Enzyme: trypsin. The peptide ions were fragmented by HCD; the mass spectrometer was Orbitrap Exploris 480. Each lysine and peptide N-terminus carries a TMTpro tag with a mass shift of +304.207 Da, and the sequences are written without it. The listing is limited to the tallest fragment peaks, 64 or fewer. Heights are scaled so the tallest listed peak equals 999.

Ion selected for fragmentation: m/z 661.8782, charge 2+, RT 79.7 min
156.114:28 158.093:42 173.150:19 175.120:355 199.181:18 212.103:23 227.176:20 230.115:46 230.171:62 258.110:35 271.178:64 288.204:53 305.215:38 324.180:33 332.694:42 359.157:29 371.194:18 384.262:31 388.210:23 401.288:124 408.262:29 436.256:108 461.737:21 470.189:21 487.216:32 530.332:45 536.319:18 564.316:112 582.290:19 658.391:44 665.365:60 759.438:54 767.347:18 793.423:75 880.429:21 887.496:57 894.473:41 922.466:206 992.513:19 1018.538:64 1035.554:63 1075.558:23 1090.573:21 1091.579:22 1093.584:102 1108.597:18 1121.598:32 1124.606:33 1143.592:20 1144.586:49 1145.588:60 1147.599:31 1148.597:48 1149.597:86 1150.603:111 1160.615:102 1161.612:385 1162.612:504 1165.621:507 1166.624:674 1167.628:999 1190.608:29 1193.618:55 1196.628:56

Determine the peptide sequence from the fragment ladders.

For the precursor at m/z 661.8782 in charge state 2+, the neutral mass is 1321.742 Da.

Take water plus a proton (19.018) as the start and read the y series from the C-terminus:
y1 175.120: +156.102 = R
y2 288.204: +113.084 = L/I
y3 401.288: +113.084 = L/I
y4 530.332: +129.044 = E
y5 658.391: +128.059 = Q
y6 759.438: +101.047 = T
y7 887.496: +128.058 = Q
Last y ion to whole peptide (MH+): 435.25 = M with the terminal +304.21

b series, reading in from the N-terminus, initial value a proton (1.007):
b1 436.256: +435.249 = M with the terminal +304.21
b2 564.316: +128.060 = Q
b3 665.365: +101.049 = T
b4 793.423: +128.058 = Q
b5 922.466: +129.043 = E
b6 1035.554: +113.088 = L/I
End of the b ladder to MH+ - H2O: 269.18 = a gap that may be L/I + R (this step gives no order)

The peptide in the match is MQTQEILR, at 1321.735 Da by calculation. The masses do not tell L from I, so that choice is not read from the ladders.

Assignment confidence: confident
Fragment ions: 158.093 y1-NH3, 175.120 y1, 271.178 y2-NH3, 288.204 y2, 305.215 cleaved tag, 359.157 int(TQE), 371.194 int(QEI), 384.262 y3-NH3, 401.288 y3, 408.262 a1, 436.256 b1, 487.216 int(QTQE), 530.332 y4, 536.319 a2, 564.316 b2, 658.391 y5, 665.365 b3, 759.438 y6, 793.423 b4, 887.496 y7, 894.473 a5, 922.466 b5, 1035.554 b6